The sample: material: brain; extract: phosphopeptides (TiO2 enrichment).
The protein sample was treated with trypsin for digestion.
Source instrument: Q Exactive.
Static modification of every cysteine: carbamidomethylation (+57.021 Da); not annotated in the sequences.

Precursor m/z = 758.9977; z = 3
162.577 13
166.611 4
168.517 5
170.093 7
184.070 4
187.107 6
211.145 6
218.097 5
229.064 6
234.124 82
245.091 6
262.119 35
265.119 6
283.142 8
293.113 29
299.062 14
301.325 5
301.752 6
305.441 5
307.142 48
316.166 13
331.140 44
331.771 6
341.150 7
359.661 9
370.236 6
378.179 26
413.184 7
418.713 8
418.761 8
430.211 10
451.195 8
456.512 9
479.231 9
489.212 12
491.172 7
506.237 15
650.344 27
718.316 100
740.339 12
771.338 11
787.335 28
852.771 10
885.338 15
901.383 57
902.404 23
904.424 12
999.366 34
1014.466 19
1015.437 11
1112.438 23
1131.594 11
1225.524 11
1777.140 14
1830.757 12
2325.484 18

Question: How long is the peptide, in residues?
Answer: Number of residues: 18.

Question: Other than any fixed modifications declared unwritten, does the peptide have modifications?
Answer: Yes, report phosphorylation on S12.

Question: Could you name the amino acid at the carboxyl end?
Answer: K (lysine).

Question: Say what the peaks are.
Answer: y(2) +CK = 307.142 | y(3) +A = 378.179 | y(4) +Q = 506.237 | y(6) +PD = 718.316 | y(6)++ = 359.661 | y(9) +LNS[Phospho] = 1112.438 | y(10) +I = 1225.524 | b(2) +NF = 262.119 | y(4)-NH3 = 489.212 | y(7)-H3PO4 = 787.335 | y(8)-H3PO4 = 901.383 | y(8)-H3PO4++ = 451.195 | y(8)-H2O++ = 491.172 | y(9)-H3PO4 = 1014.466 | b(2)-NH3 = 245.091 | b(3)-H2O = 331.140 | b(4)-H2O = 430.211 | b(6)-H2O = 740.339 | a(2) = 234.124 | internal SV = 187.107 | internal YE-CO = 265.119 | internal YE = 293.113

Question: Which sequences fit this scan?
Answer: NFSVFYYEILNS[Phospho]PDQACK
Assignment confidence: firm, 99%